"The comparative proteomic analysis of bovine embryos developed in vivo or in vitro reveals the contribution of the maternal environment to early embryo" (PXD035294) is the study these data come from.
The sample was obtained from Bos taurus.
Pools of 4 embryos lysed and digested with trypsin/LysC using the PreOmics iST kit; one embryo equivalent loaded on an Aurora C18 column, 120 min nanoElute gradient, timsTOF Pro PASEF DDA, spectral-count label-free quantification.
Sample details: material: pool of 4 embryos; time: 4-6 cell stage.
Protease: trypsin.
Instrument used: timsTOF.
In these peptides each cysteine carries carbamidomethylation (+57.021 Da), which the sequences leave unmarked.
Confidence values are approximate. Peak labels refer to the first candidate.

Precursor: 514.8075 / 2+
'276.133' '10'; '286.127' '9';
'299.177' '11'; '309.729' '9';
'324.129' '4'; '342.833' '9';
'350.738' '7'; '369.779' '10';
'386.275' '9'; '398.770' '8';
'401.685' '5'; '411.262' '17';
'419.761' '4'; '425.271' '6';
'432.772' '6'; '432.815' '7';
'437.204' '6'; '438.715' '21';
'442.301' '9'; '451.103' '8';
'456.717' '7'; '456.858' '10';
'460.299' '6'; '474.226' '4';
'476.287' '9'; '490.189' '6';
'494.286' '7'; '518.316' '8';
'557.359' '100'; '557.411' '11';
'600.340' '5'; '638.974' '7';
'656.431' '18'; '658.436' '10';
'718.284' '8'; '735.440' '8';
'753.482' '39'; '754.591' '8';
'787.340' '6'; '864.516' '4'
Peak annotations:
y5	557.359
y6 +V	656.431
y7 +P	753.482
b2 +FQ	276.133
y4-H2O	442.301
y8-NH3	864.516
int. PSIL	411.262
Assignment: FQPVPSILK
Probability correct: 0.90
Mods: none; Molecular formula: C50H81N11O12; Error: -6.0 ppm; Explained intensity: 43%; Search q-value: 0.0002; Order not fixed by the main ion series: F1-Q2, P5-K9